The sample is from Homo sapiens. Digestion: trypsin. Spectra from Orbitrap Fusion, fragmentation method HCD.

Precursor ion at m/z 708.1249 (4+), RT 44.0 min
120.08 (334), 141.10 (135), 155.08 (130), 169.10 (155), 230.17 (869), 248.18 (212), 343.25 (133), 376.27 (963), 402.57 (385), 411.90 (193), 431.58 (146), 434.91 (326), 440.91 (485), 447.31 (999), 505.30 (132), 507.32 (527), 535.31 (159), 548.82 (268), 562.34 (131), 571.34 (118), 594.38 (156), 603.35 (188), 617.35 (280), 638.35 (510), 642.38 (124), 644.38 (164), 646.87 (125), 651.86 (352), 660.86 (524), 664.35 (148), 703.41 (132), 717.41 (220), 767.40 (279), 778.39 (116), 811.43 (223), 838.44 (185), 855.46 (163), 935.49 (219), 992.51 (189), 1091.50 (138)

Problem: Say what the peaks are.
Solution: [(376.27, "y1"), (230.17, "cleaved tag"), (507.32, "y2"), (660.86, "b10 2+"), (638.35, "y3"), (440.91, "b10 3+"), (651.86, "b10-H2O 2+"), (120.08, "immonium F"), (617.35, "b9 2+"), (767.40, "y4"), (548.82, "b8 2+"), (717.41, "b11 2+"), (935.49, "y6"), (411.90, "b9 3+"), (992.51, "y7"), (838.44, "y5"), (855.46, "b13 2+"), (169.10, "int(PA)"), (141.10, "int(PA-CO)"), (505.30, "b7 2+"), (155.08, "int(GP)")]

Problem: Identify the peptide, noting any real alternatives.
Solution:
  (tmt)-GRPEVIQSHSIFEQGPAEMMK(tmt): 0.99

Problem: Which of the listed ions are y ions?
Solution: y1, y2, y3, y4, y5, y6 and y7.

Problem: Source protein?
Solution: DNA-directed RNA polymerase III subunit RPC4 (POLR3D, P05423), residues 98 to 118.

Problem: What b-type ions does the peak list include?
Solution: b7, b8, b9, b10, b11 and b13.